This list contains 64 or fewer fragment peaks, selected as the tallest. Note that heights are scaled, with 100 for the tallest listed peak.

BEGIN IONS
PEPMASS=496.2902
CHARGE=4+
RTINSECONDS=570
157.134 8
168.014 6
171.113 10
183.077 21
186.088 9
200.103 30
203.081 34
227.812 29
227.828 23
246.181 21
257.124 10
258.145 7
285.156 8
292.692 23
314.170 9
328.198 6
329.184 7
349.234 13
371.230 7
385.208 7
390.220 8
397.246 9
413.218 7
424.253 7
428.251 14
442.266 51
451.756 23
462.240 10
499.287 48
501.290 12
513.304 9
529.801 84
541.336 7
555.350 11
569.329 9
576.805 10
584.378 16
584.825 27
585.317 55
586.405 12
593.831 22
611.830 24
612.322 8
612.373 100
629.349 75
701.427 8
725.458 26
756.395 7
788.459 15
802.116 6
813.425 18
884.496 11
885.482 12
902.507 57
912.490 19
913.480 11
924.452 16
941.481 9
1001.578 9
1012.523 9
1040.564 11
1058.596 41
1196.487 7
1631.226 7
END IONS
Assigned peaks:
* 246.181 = y2 +VK
* 586.405 = y5 +RIA
* 701.427 = y6 +D
* 788.459 = y7 +S
* 902.507 = y8 +N
* 451.756 = y8++
* 1001.578 = y9 +V
* 501.290 = y9++
* 1058.596 = y10 +G
* 529.801 = y10++
* 593.831 = y11++ +Q
* 629.349 = y12++ +A
* 171.113 = b2 +AV
* 428.251 = b4 +KE
* 499.287 = b5 +A
* 612.373 = b6 +L
* 725.458 = b7 +I
* 884.496 = y8-H2O
* 885.482 = y8-NH3
* 584.825 = y11-H2O++
* 585.317 = y11-NH3++
* 584.378 = a6
* 186.088 = internal QG
* 200.103 = internal AQ
* 257.124 = internal AQG
* 258.145 = internal KE
* 285.156 = internal QGV
* 314.170 = internal EAL
* 329.184 = internal KEA
* 442.266 = internal KEAL
Potential peptides:
  AVKEALIAQGVNSDRIAVK	99%
PTMs: none; Cleavages seen: 13 of 18; Stretches of unproven order: A1-V2, K3-E4, R15-A17, V18-K19

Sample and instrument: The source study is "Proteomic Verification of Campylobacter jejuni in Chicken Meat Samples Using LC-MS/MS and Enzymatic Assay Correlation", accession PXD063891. Biological source: Campylobacter jejuni. Sample details: material: bacterial colonies isolated from retail chicken meat; medium: selective agar, microaerobic, 37 °C; extract: whole-cell lysate, in-gel trypsin digest. Peptides were generated by digestion with trypsin. The instrument in this experiment was Orbitrap Exploris 240.